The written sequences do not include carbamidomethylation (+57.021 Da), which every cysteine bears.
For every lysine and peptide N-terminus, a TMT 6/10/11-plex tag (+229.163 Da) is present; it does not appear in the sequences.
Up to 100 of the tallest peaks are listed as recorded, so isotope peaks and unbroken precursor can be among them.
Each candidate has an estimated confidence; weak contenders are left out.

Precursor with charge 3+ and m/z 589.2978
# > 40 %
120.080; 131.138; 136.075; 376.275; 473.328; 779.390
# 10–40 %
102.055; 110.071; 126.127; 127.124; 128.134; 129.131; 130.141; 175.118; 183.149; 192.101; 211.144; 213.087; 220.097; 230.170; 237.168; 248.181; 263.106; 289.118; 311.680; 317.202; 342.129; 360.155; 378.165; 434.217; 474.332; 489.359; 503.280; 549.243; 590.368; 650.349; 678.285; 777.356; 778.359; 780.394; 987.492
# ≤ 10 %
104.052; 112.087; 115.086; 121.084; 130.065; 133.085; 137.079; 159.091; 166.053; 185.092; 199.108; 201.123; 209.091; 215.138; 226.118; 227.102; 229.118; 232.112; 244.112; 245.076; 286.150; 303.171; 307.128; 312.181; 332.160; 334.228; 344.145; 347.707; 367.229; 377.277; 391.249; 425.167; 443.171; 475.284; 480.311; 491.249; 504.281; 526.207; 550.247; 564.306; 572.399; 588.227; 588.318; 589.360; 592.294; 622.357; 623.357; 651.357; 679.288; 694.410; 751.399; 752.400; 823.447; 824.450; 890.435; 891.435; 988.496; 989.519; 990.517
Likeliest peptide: SWFEPLVEDMQR (secure)
Mods: only the fixed ones
Formula: C77[13C]4H121N18[15N]O23S
Bond coverage: 10 of 11
Annotated peaks:
175.12: y1
434.22: y3
549.24: y4
678.29: y5
777.36: y6
890.44: y7
987.49: y8
317.20: b1
503.28: b2
650.35: b3
779.39: b4
989.52: b6
286.15: y2-NH3
475.28: a2
622.36: a3
751.40: a4
344.15: int. VED
102.06: imm E
104.05: imm M
112.09: imm R-NH3
120.08: imm F
159.09: imm W
230.17: cleaved tag
126.13: tag reporter
127.12: tag reporter
128.13: tag reporter
129.13: tag reporter
130.14: tag reporter
131.14: tag reporter
121.08: imm F isotope
504.28: b2 isotope
550.25: y4 isotope
623.36: a3 isotope
651.36: b3 isotope
679.29: y5 isotope
752.40: a4 isotope
778.36: y6 isotope
780.39: b4 isotope
891.44: y7 isotope
988.50: y8 isotope
990.52: b6 isotope

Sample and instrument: The sample was obtained from Bos taurus. Sample details: material: serum; time: 12-24 h after calving; mixed groups: retained placenta and physiologic puerperium samples plus pooled internal standard. Digestion: trypsin. The peptides were measured on Q Exactive.